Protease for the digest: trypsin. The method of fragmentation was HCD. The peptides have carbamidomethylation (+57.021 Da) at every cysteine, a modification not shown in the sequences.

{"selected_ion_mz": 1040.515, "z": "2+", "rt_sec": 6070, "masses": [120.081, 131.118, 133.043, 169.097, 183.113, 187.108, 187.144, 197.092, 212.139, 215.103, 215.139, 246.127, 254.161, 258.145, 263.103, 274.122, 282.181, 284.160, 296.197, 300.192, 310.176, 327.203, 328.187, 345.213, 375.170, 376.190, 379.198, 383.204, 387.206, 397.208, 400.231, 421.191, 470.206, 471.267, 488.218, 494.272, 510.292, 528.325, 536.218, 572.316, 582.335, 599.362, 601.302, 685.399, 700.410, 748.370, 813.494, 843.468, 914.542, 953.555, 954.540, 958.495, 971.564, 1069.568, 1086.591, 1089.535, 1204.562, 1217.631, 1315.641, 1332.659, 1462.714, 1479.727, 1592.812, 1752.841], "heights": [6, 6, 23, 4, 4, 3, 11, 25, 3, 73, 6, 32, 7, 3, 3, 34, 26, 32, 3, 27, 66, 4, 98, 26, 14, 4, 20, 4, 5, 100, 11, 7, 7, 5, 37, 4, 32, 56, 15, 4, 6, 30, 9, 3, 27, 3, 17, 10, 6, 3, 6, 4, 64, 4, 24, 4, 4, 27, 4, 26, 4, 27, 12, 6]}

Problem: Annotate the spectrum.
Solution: 328.187 b3 | 215.103 b2 | 310.176 b3-H2O | 971.564 y9 | 528.325 y4 | 488.218 b4 | 274.122 int(LC) | 246.127 int(LC-CO) | 599.362 y5 | 700.410 y6 | 300.192 a3 | 1217.631 y11 | 1479.727 y13 | 1332.659 y12 | 197.092 b2-H2O | 1086.591 y10 | 133.043 imm. C(cam) | 813.494 y7 | 536.218 int(CLFD) | 375.170 int(TLC) | 1592.812 y14 | 187.144 int(TL-CO) | 601.302 b5 | 254.161 int(PR) | 421.191 int(CLF) | 470.206 b4-H2O | 914.542 y8 | 1752.841 y15 | 954.540 y9-NH3 | 215.139 int(TL) | 120.081 imm. F | 582.335 y5-NH3 | 387.206 int(LCL) | 1069.568 y10-NH3 | 376.190 int(LFD) | 169.097 int(AP) | 1315.641 y12-NH3 | 258.145 y2-NH3 | 263.103 int(FD) | 748.370 b6 | 953.555 y9-H2O | 187.108 a2

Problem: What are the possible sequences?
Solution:
#1 [Acetyl]-ATLCLFDMDGTLTAPRQK (almost certain, 99%)